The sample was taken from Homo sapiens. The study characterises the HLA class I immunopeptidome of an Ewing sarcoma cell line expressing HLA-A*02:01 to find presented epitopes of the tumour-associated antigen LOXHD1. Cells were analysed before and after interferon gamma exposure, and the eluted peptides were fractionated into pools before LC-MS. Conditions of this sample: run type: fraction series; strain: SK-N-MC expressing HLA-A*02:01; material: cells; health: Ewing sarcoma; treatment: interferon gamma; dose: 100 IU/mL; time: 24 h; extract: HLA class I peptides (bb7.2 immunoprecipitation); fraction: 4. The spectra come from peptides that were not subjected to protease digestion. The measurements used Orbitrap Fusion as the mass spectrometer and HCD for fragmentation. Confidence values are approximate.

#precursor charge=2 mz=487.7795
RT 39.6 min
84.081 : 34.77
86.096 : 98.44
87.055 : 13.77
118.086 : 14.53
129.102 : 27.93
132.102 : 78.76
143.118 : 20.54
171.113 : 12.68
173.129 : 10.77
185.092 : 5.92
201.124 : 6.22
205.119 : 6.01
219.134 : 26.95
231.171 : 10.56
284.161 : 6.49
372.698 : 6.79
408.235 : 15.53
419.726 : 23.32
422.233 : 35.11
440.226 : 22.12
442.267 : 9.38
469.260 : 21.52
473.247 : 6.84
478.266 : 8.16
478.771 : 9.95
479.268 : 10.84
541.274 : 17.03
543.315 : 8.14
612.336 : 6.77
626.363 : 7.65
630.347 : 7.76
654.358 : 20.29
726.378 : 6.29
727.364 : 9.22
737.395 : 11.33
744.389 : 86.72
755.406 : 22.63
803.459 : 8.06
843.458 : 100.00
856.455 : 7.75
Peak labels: 132.102 -> y1+ +I | 231.171 -> y2+ +V | 442.267 -> b4+ | 543.315 -> b5+ +T | 630.347 -> b6+ +S | 744.389 -> b7+ +N | 372.698 -> b7++ | 843.458 -> b8+ +V | 422.233 -> b8++ | 612.336 -> b6-H2O+ | 726.378 -> b7-H2O+ | 727.364 -> b7-NH3+ | 478.771 -> precursor-H2O++ | 479.268 -> precursor-NH3++ | 84.081 -> imm K-NH3 | 86.096 -> imm L/I | 87.055 -> imm N
Peptide: KIAETSNVI, probability 99%
Formula: C42H75N11O15; Precursor error: +0.0 ppm; Intensity explained: 62%; Cleavages seen: 5 of 8; Species: Homo sapiens; Stretches of unproven order: K1-E4